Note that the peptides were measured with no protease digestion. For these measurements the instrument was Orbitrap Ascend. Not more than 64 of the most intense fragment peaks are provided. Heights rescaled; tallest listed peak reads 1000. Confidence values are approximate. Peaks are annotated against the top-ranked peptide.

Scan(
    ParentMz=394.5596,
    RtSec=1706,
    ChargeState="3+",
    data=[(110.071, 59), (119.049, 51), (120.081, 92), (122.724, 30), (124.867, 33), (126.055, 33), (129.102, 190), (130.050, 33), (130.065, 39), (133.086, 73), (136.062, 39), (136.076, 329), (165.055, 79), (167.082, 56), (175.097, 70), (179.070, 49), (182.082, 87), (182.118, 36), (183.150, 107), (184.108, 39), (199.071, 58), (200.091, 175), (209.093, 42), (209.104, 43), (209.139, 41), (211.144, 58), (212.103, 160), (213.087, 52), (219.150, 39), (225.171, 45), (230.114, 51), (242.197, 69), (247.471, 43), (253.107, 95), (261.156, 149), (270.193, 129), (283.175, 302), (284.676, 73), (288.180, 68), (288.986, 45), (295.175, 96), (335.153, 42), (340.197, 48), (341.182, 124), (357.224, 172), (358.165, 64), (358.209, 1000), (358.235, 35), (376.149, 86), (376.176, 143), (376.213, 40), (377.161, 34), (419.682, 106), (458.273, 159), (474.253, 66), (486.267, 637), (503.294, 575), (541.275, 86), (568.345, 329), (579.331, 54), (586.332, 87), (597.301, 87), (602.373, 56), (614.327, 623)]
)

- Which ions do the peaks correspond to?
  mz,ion
261.16,y2 +NK
358.21,y3 +P
568.35,y5 +PL
284.68,y5++
270.19,b2 +RI
357.22,b3 +S
486.27,b4 +E
614.33,b5 +Q
129.10,y1-H2O
341.18,y3-NH3
340.20,b3-NH3
597.30,b5-NH3
242.20,a2
458.27,a4
586.33,a5
183.15,internal PL-CO
184.11,internal PN-CO
211.14,internal PL
212.10,internal PN

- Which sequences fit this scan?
  RISEQPLPNK
Est. probability: 0.99